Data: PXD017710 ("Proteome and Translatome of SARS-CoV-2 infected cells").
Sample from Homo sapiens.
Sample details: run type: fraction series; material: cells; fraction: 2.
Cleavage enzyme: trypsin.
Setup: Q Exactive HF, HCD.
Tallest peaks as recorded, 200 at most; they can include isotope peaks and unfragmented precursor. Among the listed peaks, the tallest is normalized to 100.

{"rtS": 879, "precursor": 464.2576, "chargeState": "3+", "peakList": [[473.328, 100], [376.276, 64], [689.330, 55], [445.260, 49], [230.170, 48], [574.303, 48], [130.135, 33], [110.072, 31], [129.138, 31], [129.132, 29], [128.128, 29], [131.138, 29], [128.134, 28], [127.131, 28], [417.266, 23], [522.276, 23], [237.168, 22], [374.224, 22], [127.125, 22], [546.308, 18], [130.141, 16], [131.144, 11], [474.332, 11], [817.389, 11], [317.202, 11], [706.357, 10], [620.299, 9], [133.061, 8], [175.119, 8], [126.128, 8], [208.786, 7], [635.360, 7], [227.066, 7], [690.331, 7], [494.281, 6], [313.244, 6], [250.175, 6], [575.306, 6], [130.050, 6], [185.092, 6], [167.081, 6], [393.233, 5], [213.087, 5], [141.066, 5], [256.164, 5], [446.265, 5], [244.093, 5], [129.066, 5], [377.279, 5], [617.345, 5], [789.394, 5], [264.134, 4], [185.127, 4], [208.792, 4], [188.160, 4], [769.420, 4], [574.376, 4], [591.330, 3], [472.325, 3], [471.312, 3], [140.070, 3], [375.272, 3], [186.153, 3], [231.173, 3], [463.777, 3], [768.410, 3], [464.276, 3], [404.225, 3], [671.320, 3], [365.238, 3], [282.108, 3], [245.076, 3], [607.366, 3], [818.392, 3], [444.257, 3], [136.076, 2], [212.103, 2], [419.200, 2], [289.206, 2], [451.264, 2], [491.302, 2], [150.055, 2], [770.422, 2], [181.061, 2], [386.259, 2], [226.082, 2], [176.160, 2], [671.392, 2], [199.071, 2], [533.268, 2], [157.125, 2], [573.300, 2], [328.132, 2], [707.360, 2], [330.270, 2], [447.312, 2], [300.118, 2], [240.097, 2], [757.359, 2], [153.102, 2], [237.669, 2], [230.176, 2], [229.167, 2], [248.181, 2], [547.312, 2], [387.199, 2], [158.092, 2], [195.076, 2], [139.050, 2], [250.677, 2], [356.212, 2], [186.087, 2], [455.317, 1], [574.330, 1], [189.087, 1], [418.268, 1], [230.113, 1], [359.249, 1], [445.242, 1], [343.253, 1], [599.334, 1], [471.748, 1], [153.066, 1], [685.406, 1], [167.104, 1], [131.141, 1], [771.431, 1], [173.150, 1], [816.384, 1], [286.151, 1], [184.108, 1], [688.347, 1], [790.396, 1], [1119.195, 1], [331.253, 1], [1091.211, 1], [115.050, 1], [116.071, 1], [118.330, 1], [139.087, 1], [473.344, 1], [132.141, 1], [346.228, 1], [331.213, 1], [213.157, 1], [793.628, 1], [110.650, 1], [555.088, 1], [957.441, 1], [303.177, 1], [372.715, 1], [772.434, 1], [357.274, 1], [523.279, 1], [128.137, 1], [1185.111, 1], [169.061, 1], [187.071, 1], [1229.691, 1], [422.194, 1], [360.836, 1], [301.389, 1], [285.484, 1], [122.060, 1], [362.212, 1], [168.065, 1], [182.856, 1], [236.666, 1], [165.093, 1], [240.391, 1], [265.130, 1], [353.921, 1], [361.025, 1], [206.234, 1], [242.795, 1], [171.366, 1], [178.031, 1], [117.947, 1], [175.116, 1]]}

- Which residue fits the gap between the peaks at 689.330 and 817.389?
  The peaks are 128.059 apart, matching glutamine (Q) with residue mass 128.059.

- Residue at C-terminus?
  K = lysine.

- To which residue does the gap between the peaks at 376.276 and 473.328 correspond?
  A residue mass of 97.053, that of proline (P), matches the observed gap of 97.052.

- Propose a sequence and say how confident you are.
  1. (tmt)-SGAEDQTPK(tmt): 0.99

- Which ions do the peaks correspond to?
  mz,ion
126.13,reporter ion
127.13,reporter ion
127.13,reporter ion
128.13,reporter ion
128.13,reporter ion
128.14,reporter ion
129.07,internal GA
129.13,reporter ion
129.14,reporter ion
130.14,reporter ion
130.14,reporter ion
131.14,reporter ion
131.14,reporter ion
131.14,reporter ion
132.14,reporter ion M+1
212.10,internal QT-H2O
227.07,internal ED-H2O
230.11,internal QT
230.17,tag ion
231.17,tag ion M+1
237.17,y2++
237.67,y2++ M+1
244.09,internal DQ
245.08,internal ED
289.21,a1
317.20,b1
346.23,a2
356.21,b2-H2O
359.25,y1-NH3
374.22,b2
376.28,y1
377.28,y1 M+1
417.27,a3
418.27,a3 M+1
445.26,b3
446.27,b3 M+1
455.32,y2-H2O
473.33,y2
474.33,y2 M+1
546.31,a4
547.31,a4 M+1
574.30,b4
574.38,y3
575.31,b4 M+1
671.32,b5-H2O
685.41,y4-NH3
689.33,b5
690.33,b5 M+1
789.39,a6
790.40,a6 M+1
817.39,b6
818.39,b6 M+1
Further peaks fit a co-eluting peptide: (tmt)-YELHSETQR, 3+, precursor 464.58. Ions: y1 175.12, y2 303.18, y3 404.23, b2 522.28, y4 533.27, y5 620.30, b3 635.36, y6 757.36